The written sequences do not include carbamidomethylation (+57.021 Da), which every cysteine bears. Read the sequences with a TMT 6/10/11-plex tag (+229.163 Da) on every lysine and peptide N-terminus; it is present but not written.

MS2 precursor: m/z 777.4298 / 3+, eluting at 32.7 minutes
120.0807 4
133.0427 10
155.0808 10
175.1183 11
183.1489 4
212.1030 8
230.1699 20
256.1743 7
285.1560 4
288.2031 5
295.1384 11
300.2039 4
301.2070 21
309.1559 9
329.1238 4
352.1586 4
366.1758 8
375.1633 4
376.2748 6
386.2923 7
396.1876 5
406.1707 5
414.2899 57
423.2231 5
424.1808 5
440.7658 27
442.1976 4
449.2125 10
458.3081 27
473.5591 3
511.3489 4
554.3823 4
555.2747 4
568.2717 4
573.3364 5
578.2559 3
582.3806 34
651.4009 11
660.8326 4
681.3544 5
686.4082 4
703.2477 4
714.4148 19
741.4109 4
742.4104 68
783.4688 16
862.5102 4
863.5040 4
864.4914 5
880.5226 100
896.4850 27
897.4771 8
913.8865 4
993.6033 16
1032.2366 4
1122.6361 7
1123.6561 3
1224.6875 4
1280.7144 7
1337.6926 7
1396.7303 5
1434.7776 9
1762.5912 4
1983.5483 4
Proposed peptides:
1. ALPACPGPGGTELPPLDAVLR - 99%
Molecular formula: C101[13C]4H173N26[15N]O30S | Calculated monoisotopic mass: 2329.2667 Da | Precursor error: +0.4 ppm | Matched intensity: 77% | Bonds covered: 16 of 20 | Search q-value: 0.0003 | Neutral mass: 2329.268 Da | Stretches of unproven order: P6-G7, P8-G9, G10-T11, A18-V19
Identified fragments: y1 175.1183, y2 288.2031, y4 458.3081, y5 573.3364, y6 686.4082, y7 783.4688, y8 880.5226, y8²⁺ 440.7658, y9 993.6033, y10 1122.6361, y12 1280.7144, y14 1434.7776, b1 301.2070, b2 414.2899, b3 511.3489, b4 582.3806, b5 742.4104, b7 896.4850, y8-H2O 862.5102, y8-NH3 863.5040, a2 386.2923, a4 554.3823, a5 714.4148, int(PG) 155.0808, int(GPG) 212.1030, int(PGPG) 309.1559, int(PGPGG) 366.1758, int(PPLD) 423.2231, int(PGGTEL) 555.2747, immonium C(cam) 133.0427, whole tag 230.1699

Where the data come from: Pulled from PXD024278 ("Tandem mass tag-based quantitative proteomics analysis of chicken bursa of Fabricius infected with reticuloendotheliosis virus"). Sample origin: Gallus gallus. The sample: strain: specific-pathogen-free chicken; material: bursa of Fabricius; fraction: 5. Proteins were cut into peptides with trypsin. Fragmentation by HCD; spectra measured on Q Exactive Plus.